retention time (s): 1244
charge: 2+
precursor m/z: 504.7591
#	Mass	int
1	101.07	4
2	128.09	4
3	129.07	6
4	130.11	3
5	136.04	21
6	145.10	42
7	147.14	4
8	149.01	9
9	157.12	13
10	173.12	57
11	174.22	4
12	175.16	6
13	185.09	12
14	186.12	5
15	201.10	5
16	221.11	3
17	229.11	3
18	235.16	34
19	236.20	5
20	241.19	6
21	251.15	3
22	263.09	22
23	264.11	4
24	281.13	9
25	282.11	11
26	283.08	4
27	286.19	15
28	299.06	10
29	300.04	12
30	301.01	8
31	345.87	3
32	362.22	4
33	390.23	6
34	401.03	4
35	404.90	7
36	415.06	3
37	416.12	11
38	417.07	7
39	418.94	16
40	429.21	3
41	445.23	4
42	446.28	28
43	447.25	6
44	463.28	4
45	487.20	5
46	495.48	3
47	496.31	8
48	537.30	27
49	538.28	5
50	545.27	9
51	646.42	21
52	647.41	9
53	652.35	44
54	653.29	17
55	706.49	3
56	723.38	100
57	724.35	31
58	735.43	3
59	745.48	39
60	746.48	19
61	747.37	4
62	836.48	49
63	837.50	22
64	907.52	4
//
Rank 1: TAIADFNTR - 99%
Mods: none; Formula: C43H69N13O15; Theoretical neutral mass: 1007.5036 Da; Precursor mass error: +0.0 ppm; Protein: Extracellular solute-binding protein family 1 (Ccel_2112, B8I424); Protein's organism: Ruminiclostridium cellulolyticum; Order not shown by the fragments: N7-T8
What each peak is: 175.16 [y1], 390.23 [y3], 537.30 [y4], 652.35 [y5], 723.38 [y6], 362.22 [y6²⁺], 836.48 [y7], 418.94 [y7²⁺], 907.52 [y8], 173.12 [b2], 286.19 [b3], 157.12 [y1-H2O], 145.10 [a2], 538.28 [y4 13C], 653.29 [y5 13C], 724.35 [y6 13C], 837.50 [y7 13C]

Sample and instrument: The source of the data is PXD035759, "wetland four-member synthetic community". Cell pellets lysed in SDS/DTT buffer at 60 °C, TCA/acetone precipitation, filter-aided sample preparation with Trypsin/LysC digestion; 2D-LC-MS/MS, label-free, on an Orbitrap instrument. The sample: organism: Ruminiclostridium cellulolyticum + Desulfovibrio vulgaris + Methanospirillum hungatei + Methanosaeta concilii; strain: H10 + Hildenborough + JF-1 + GP6; material: cells (quad-culture cell pellet); medium: modified VM medium with 10 g/L cellulose. Digestion protease: trypsin. Peptides were fragmented with HCD and the spectra were recorded on LTQ Orbitrap Elite. Expect fragment mass errors of up to 0.5 m/z.